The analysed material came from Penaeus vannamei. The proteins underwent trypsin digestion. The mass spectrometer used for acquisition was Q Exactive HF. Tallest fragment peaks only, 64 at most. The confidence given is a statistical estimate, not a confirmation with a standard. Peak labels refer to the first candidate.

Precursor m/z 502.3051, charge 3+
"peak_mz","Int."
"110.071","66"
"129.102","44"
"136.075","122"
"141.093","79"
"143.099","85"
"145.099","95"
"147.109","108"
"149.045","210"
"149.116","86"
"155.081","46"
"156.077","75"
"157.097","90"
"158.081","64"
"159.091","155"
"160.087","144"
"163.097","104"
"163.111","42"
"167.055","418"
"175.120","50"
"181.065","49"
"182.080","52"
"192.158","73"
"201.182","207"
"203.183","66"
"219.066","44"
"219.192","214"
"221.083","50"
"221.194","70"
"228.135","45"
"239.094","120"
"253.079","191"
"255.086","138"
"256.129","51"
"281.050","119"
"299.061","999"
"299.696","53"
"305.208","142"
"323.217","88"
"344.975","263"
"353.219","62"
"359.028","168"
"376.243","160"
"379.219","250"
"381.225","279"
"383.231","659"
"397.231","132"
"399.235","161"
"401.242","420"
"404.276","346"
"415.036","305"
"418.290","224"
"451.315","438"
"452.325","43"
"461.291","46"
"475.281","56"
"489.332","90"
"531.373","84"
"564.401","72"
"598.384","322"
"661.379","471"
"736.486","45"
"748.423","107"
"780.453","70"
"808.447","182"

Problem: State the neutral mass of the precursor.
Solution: The expression (m/z − 1.00728) × 3 evaluates to 1503.893 Da.

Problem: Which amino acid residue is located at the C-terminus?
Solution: That is lysine (K).

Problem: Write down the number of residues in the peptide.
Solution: It contains 8 residues.

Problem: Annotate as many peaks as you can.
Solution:
451.32 → y1+ +K(+304.21)
598.38 → y2+ +F
299.70 → y2++
489.33 → b2+ +(+304.21)-AL
661.38 → b4+ +GD
808.45 → b5+ +F
780.45 → a5+

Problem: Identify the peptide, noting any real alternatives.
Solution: (+304.21)-ALGDFVFK(+304.21)
P(correct): 99%
Other contenders: n/a

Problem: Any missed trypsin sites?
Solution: No missed sites.